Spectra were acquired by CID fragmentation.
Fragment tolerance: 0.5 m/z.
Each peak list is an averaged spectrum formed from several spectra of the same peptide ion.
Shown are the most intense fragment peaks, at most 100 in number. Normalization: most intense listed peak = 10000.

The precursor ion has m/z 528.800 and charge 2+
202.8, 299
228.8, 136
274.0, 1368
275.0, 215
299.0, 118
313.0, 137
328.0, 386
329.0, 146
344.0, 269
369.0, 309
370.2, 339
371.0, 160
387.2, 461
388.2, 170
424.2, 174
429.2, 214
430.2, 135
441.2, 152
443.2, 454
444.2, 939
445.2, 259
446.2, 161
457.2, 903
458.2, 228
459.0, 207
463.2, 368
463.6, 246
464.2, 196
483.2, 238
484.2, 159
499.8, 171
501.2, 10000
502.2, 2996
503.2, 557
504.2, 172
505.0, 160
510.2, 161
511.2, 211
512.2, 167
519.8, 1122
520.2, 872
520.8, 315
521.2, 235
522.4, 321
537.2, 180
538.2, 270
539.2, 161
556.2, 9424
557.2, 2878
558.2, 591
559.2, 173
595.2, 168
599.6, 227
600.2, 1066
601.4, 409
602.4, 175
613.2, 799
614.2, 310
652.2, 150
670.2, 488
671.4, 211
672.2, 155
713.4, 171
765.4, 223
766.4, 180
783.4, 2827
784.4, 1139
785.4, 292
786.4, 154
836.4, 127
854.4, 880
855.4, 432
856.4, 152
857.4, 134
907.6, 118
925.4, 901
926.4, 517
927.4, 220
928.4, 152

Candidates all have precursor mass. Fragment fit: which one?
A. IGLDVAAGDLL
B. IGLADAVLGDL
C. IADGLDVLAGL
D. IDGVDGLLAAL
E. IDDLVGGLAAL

The answer is E, IDDLVGGLAAL.

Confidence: secure
Ions assigned:
274.0	y3
344.0	b3
387.2	y4
388.2	y4 13C
429.2	a4
444.2	y5
445.2	y5 13C
457.2	b4
458.2	b4 13C
483.2	y6-H2O
501.2	y6
502.2	y6 13C
519.8	parent-H2O++
538.2	b5-H2O
556.2	b5
557.2	b5 13C
600.2	y7
613.2	b6
614.2	b6 13C
670.2	b7
765.4	b8-H2O
783.4	b8
784.4	b8 13C
854.4	b9
855.4	b9 13C
925.4	b10
926.4	b10 13C